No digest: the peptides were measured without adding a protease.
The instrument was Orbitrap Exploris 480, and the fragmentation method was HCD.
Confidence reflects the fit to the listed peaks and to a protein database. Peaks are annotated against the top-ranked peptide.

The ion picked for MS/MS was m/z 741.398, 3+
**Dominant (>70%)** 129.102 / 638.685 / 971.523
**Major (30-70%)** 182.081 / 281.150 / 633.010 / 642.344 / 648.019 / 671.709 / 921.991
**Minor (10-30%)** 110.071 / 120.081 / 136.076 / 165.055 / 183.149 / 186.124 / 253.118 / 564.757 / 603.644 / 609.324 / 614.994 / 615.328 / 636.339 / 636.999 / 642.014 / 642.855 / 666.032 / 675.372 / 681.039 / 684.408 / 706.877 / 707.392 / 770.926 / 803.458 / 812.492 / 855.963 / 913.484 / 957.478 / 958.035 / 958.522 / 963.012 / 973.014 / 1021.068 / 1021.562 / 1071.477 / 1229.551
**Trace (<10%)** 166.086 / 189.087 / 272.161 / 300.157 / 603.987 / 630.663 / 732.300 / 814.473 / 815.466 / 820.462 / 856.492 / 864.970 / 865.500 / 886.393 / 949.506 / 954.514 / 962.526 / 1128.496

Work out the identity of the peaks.
182.081 y1
281.150 y2
300.157 b3
684.408 b6
812.492 b7
642.855 b11++
706.877 b12++
770.926 b13++
864.970 b15++
921.991 b16++
971.523 b17++
1021.068 b18++
855.963 b15-H2O++
913.484 b16-NH3++
962.526 b17-H2O++
963.012 b17-NH3++
272.161 a3
136.076 Y immonium
1021.562 b18++ M+1

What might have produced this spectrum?
(ac)-SGIKKQKTENQQKSTNVVY
Confidence: 0.99

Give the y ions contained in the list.
y1 and y2.

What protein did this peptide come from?
Bifunctional 3'-phosphoadenosine 5'-phosphosulfate synthase 2 (PAPSS2, O95340, Homo sapiens), residues 2 to 20.

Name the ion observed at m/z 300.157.
The peak at m/z 300.157 belongs to b3, i.e. the first 3 residues (SGI), charge 1+.

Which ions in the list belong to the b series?
b3, b6, b7, b11, b12, b13, b15, b16, b17 and b18.